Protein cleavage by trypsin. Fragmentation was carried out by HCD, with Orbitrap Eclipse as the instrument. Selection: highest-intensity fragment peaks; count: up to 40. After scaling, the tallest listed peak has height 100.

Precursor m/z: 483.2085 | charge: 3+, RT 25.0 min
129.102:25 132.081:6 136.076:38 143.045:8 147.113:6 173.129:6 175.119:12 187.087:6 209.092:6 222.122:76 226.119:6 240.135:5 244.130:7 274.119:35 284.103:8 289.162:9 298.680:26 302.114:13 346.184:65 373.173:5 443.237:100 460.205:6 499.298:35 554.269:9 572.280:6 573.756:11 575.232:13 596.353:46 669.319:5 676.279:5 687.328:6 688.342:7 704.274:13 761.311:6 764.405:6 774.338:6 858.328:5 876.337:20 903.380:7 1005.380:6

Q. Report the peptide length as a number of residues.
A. The peptide has 13 residues.

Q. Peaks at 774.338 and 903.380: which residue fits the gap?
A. Gap: 129.042 | Match: glutamate (E) | Residue mass: 129.043

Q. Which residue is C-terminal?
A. That is arginine (R).

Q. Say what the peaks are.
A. 175.119 (y1), 222.122 (y5^2+), 244.130 (internal DK), 274.119 (a2), 284.103 (b2-H2O), 289.162 (y3), 302.114 (b2), 346.184 (y4), 373.173 (internal DKE), 443.237 (y5), 460.205 (internal DKES), 554.269 (y6-H2O), 572.280 (y6), 573.756 (y11^2+), 761.311 (b6), 774.338 (y8), 858.328 (b7-H2O), 876.337 (b7), 903.380 (y9), 1005.380 (b8)

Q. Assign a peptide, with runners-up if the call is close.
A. DWDKESDEPGGGR
Confidence in the match: near certain
Also possible: nothing close